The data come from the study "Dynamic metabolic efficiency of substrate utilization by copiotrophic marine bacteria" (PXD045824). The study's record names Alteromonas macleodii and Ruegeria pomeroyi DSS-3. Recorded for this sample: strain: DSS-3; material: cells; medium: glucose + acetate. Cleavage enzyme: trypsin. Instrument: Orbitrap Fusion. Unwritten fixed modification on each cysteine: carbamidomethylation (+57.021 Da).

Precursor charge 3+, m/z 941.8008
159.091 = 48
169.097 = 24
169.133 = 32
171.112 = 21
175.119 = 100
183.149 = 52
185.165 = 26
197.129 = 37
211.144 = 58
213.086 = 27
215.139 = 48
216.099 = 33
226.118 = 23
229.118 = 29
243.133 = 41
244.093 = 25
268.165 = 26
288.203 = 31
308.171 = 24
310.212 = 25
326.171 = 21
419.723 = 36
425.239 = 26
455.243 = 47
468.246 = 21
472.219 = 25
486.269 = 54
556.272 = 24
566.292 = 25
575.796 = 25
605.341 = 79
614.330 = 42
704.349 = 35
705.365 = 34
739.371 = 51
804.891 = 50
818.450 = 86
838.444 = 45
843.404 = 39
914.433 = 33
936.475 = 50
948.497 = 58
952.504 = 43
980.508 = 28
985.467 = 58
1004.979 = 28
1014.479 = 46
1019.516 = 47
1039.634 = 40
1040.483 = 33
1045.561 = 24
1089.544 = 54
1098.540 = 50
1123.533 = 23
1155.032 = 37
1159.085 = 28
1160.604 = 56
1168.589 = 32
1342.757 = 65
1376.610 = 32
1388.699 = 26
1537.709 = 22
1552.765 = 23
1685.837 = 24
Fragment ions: [(175.119, "y1"), (197.129, "b2-H2O"), (215.139, "b2"), (310.212, "b3-H2O"), (705.365, "b6-H2O"), (936.475, "b8")]
Interpretation: LTLYTMVNNRSGAGAHTSLM(ox)INASER
How sure: 30%
Also possible: LTLYTM(ox)VNNRSGAGAHTSLMINASER, 30%; none of these, 40%
These differ only in where the modification sits.
Likely interfering peptide: AAGADAVLDYAAPDLAAAVLAANDGAPVDR [z=3] - y4 486.269, b7 556.272, y6 614.330, y9 914.433, y10 985.467